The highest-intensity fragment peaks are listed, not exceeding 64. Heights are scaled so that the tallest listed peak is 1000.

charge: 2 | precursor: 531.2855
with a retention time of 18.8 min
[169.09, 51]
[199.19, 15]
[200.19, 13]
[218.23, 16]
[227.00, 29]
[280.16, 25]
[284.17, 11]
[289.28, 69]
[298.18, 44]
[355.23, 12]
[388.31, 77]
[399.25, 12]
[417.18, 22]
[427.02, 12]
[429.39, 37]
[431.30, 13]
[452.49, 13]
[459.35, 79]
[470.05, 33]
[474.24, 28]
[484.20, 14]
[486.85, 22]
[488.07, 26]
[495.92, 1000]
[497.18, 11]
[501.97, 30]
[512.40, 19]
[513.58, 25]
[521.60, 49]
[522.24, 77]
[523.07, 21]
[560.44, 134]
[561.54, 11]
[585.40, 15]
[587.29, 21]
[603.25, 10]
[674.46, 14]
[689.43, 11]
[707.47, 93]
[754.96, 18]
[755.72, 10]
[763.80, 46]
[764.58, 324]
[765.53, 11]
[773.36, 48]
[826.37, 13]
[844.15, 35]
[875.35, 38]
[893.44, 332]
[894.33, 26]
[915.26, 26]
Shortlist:
#1 APEGFTAVAAK, 99%
Mods: none | Elemental formula: C48H76N12O15 | Precursor error: +1.1 ppm | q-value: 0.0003 | From protein: Pyruvate:ferredoxin oxidoreductase (nifJ_3, A0A136WEC6) | Protein positions: 719-729 | Organism: Anaerotignum neopropionicum | Precursor neutral mass: 1060.556 Da | Stretches of unproven order: A9-K11
Annotated peaks: 169.09 is b2; 280.16 is b3-H2O; 289.28 is y3; 298.18 is b3; 388.31 is y4; 459.35 is y5; 474.24 is a5; 495.92 is y10 2+; 560.44 is y6; 561.54 is y6 13C; 707.47 is y7; 764.58 is y8; 765.53 is y8 13C; 773.36 is b8; 893.44 is y9; 894.33 is y9 13C

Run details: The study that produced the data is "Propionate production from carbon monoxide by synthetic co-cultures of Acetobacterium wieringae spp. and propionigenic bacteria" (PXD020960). The study's record names Acetobacterium wieringae and Anaerotignum neopropionicum DSM 3847. Cell pellets lysed in SDS buffer with sonication; 60 µg protein run shortly on SDS-PAGE, lane cut into four slices, reduced, alkylated, in-gel trypsin digested, C18 cleanup; nanoLC C18 reversed phase, LTQ-Orbitrap XL positive mode, data-dependent CID MS/MS, label-free quantitation. Sample conditions: strain: Acetobacterium wieringae strain JM + Anaerotignum neopropionicum DSM 3847; material: cell pellet; treatment: carbon monoxide with 20 mM acetate; medium: basal medium with 1 mM formate, 0.1 g/L yeast extract, 20 mM acetate, CO/N2/CO2 (50:30:20) headspace; time: day 4; extract: SDS lysate, in-gel trypsin digest; fraction: gel slice 1. Digestion enzyme: trypsin. Fragmentation method: CID. Fragment masses are of low resolution, good to about 0.5 m/z.